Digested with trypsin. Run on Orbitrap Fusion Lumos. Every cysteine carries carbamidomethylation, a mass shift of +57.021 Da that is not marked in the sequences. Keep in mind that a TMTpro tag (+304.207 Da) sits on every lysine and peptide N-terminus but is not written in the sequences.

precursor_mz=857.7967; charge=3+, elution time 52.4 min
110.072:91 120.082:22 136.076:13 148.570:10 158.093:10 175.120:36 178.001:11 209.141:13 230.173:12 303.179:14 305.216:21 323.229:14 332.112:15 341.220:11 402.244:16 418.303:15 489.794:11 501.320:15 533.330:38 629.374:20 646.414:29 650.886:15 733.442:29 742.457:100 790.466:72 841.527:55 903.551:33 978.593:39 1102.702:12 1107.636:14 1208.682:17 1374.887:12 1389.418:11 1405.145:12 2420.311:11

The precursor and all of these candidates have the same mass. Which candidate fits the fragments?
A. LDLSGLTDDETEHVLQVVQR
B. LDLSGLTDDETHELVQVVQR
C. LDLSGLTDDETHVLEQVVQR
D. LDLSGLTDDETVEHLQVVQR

Best fit: A
b and y ions matched: 17 for A, 14 for B, 13 for C and 14 for D.

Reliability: near certain
What each peak is:
- y6, 742.46
- immonium H, 110.07
- b5, 790.47
- y7, 841.53
- y8, 978.59
- b2, 533.33
- y1, 175.12
- b6, 903.55
- b3, 646.41
- b4, 733.44
- whole tag, 305.22
- y5, 629.37
- y10, 1208.68
- y3, 402.24
- internal TDD, 332.11
- b1, 418.30
- y4, 501.32
- y9, 1107.64
- y2, 303.18
- y8(2+), 489.79
- internal VLQ, 341.22
- y1-NH3, 158.09